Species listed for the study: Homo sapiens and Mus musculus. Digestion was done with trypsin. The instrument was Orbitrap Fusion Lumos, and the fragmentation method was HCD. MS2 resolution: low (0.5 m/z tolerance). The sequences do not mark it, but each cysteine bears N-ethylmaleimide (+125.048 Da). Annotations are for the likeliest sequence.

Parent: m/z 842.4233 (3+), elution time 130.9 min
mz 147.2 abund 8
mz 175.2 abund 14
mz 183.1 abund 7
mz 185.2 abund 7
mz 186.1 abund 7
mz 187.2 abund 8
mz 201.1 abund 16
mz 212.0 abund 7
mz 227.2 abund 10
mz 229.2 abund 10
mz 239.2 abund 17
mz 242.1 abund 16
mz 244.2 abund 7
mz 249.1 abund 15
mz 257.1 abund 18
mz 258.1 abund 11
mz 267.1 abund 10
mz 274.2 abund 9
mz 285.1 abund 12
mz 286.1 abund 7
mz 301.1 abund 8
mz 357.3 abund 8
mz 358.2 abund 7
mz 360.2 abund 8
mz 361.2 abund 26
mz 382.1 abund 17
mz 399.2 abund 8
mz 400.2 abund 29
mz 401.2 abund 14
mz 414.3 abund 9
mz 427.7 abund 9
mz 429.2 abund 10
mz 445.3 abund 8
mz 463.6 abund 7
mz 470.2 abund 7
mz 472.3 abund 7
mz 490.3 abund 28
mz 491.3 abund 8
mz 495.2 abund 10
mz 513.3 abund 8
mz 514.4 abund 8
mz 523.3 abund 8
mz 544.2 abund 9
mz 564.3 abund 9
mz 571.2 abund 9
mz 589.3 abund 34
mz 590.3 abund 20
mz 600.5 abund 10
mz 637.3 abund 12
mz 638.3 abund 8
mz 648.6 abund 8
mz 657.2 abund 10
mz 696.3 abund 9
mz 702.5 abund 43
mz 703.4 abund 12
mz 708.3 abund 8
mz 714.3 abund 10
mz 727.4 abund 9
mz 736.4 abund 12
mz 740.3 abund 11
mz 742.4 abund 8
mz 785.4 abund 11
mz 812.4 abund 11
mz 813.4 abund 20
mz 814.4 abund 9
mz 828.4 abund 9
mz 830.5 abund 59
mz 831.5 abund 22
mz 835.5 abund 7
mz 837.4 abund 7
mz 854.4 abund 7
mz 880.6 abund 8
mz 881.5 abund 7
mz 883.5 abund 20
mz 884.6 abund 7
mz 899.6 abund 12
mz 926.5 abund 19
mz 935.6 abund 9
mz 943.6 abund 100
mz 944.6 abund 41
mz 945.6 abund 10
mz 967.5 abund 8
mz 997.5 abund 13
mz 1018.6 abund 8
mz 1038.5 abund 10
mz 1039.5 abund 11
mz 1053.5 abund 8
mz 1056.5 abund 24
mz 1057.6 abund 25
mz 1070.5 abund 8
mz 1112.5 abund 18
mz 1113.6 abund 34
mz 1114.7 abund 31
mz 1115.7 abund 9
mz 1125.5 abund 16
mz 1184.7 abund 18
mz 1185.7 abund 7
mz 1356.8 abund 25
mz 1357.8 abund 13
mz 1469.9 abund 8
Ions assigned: 943.6 [y8] | 830.5 [y7] | 702.5 [y6] | 944.6 [y8 M+1] | 1113.6 [y10] | 589.3 [y5] | 400.2 [b3] | 490.3 [y4] | 361.2 [y3] | 1356.8 [y13] | 1056.5 [b8] | 831.5 [y7 M+1] | 926.5 [y8-NH3] | 1184.7 [y11] | 382.1 [b3-H2O] | 175.2 [y1] | 1357.8 [y13 M+1] | 703.4 [y6 M+1] | 285.1 [b2] | 714.3 [b6] | 495.2 [b4-H2O] | 828.4 [b7] | 274.2 [y2] | 513.3 [b4] | 491.3 [y4 M+1] | 1469.9 [y14] | 1018.6 [b18++] | 1185.7 [y11 M+1]
Suggested sequence: [Acetyl]-ELDLSNNCLGDAGILQLVESVR
Assignment confidence: tentative
Precursor neutral mass: 2524.248 Da